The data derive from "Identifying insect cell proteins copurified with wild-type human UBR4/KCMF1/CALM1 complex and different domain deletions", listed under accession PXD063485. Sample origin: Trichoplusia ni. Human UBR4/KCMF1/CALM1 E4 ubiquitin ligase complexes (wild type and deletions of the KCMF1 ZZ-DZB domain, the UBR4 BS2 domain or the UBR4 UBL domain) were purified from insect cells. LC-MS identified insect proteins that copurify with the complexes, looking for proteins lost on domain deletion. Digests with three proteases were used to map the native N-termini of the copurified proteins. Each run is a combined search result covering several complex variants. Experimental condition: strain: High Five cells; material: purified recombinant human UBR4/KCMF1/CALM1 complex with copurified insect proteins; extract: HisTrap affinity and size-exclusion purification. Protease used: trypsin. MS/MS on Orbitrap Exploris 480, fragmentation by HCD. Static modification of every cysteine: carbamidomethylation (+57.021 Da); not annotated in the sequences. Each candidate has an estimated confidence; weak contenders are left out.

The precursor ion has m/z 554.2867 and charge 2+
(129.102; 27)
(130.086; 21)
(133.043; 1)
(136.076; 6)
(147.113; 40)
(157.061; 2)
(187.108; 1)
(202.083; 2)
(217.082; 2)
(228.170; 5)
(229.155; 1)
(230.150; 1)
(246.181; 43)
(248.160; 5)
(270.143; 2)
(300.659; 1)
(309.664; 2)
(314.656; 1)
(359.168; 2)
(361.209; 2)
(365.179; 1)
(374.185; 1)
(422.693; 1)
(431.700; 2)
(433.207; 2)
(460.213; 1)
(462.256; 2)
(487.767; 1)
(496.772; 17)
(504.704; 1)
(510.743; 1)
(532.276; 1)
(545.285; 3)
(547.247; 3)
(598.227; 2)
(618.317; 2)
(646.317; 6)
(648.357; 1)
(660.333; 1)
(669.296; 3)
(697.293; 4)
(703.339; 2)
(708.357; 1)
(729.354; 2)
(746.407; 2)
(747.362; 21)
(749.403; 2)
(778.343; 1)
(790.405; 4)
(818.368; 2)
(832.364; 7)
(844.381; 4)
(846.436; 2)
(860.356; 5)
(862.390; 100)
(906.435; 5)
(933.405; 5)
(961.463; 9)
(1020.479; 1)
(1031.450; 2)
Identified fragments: 129.102 y(1)-H2O+; 130.086 y(1)-NH3+; 147.113 y(1)+; 187.108 internal SV; 217.082 internal TD; 228.170 y(2)-H2O+; 229.155 y(2)-NH3+; 246.181 y(2)+; 314.656 b(6)-H2O++; 359.168 b(3)+; 361.209 y(3)+; 365.179 b(7)-H2O++; 374.185 b(7)++; 422.693 b(8)-H2O++; 431.700 b(8)++; 460.213 b(4)+; 462.256 y(4)+; 487.767 y(9)-H2O++; 496.772 y(9)++; 545.285 p-H2O++; 547.247 b(5)+; 618.317 a(6)+; 646.317 b(6)+; 648.357 y(6)+; 729.354 b(7)-H2O+; 747.362 b(7)+; 749.403 y(7)+; 844.381 b(8)-H2O+; 862.390 b(8)+; 961.463 b(9)+
Likeliest peptide: DSRTSVTDVK
Confidence: high, 99%
Lower-ranked matches: none in contention
Mods: none; Backbone bonds with an ion: 8 of 9; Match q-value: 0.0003; Protein: Nucleoporin SEH1 (LOC113505304, A0A7E5WSG7); Organism: Trichoplusia ni; Precursor neutral mass: 1106.559 Da; Termini: one end was not made by the enzyme; Stretches of unproven order: S2-R3